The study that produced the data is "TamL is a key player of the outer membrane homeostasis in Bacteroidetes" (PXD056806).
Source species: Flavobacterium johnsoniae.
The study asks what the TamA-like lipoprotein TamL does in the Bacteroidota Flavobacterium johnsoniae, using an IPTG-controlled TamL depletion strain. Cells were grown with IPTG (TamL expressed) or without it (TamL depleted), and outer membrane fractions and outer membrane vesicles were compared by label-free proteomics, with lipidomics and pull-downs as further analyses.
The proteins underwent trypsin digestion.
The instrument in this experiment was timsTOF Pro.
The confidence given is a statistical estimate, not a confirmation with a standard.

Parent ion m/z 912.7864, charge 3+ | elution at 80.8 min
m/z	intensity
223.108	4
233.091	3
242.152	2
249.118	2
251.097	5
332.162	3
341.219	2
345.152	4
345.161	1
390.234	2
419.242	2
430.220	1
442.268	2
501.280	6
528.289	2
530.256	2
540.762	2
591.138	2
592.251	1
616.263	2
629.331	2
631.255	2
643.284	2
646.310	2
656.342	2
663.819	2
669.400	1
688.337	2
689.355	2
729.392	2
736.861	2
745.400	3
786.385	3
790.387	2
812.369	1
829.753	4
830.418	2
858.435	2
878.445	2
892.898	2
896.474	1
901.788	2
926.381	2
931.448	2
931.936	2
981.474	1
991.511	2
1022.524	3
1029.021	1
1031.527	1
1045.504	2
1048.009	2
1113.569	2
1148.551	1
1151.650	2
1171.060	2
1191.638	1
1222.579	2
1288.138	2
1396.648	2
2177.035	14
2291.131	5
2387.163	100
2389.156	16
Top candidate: YSVPLSQTFAVFADMGAGFQTQKDK
Certainty: probable
Not ruled out: none close
Formula: C124H186N30O38S
Calculated monoisotopic mass: 2735.3265 Da
Cleavages seen: 7 of 24
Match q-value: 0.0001
Protein: Outer membrane protein beta-barrel domain-containing protein (SAMN05444388_101417, O30488)
Protein's organism: Flavobacterium johnsoniae
Order taken from the database: Y1-V3, P4-L5, T8-F12, A13-G16, A17-Q22, K23-K25
Fragment ions: a2 223.108; b2-H2O 233.091; b3-H2O 332.162; y3 390.234; b6-H2O 629.331; y6-H2O 729.392; b8-H2O 858.435; y18^2 981.474; y9 1022.524; y19^2 1045.504; y13 1396.648; y20 2177.035; y22 2387.163